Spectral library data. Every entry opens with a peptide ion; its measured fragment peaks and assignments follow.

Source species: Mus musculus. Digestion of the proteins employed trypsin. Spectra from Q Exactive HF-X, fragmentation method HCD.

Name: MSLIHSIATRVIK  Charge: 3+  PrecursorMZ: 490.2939
<pre>
102.055	16
104.053	17 (imm(M))
110.072	16 (imm(H))
119.049	5
120.081	16
129.102	100 (y1-H2O)
130.086	21 (y1-NH3)
136.076	58
146.063	6
147.113	25 (y1)
173.128	8
191.084	6 (a2)
192.047	8
201.123	8
223.156	5
242.186	37 (y2-H2O)
251.150	7
257.197	6
260.649	10
275.207	27
288.633	22
302.629	7
311.143	8
314.152	5 (b3-H2O)
357.219	18
375.664	8
377.166	13
409.743	7
435.197	8
454.235	6
482.271	5
482.767	6
503.809	7 (y9-H2O^2+)
512.816	16 (y9^2+)
517.787	9
518.278	6
526.796	28
539.823	5
544.280	6
545.319	5
557.810	6
569.357	6 (y10^2+)
582.307	7 (b5)
582.802	8
591.319	16
591.809	5
599.291	10
609.854	5
637.829	5
646.826	6
649.277	15
655.834	7
669.417	17 (y12^2+)
687.445	8 (y6)
707.348	10
750.315	6
761.342	6
778.305	15
779.325	6
800.530	7 (y7)
835.435	6 (b8-H2O)
887.563	16 (y8)
907.363	13
1024.612	6 (y9)
</pre>
Reliability: 99%

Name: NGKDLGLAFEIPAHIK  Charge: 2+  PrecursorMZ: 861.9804
<pre>
120.081	29 (imm(F))
129.103	47 (y1-H2O)
147.113	7 (y1)
172.072	19 (b2)
186.124	14 (internal-GK)
196.108	7
218.150	9
251.151	6 (internal-HI)
260.198	9 (y2)
282.156	10 (b3-H2O)
283.140	26 (b3-NH3)
300.165	10 (b3)
306.156	13 (internal-PAH)
319.141	45
380.156	6
391.245	6
397.184	9 (b4-H2O)
397.256	19 (y3)
398.168	12 (b4-NH3)
399.222	6 (internal-DLGL)
404.213	13
414.236	7 (internal-GKDL)
415.194	54 (b4)
419.240	14 (internal-IPAH)
500.284	9 (a5)
511.251	8 (b5-NH3)
517.297	13
527.319	5
528.278	32 (b5)
565.348	100 (y5)
568.278	7 (b6-NH3)
585.298	12 (b6)
678.427	21 (y6)
697.449	5
698.383	17 (b7)
718.385	6
732.386	11 (b14^2+)
769.410	11 (b8)
788.927	6 (b15^2+)
789.444	7
807.466	14 (y7)
808.456	10
852.971	6 (precursor-H2O^2+)
853.467	20 (precursor-NH3^2+)
879.466	5
918.480	12
919.495	9
950.467	7
954.541	34 (y8)
1025.575	47 (y9)
1029.524	5
1045.533	7 (b10)
1046.530	8 (b10 isotope)
1049.575	8
1118.549	5
1138.672	17 (y10)
1139.654	10
1158.604	14 (b11)
1195.683	56 (y11)
1230.627	10
1308.771	21 (y12)
1309.750	14
1423.807	35 (y13)
1425.775	7
</pre>
Reliability: 99%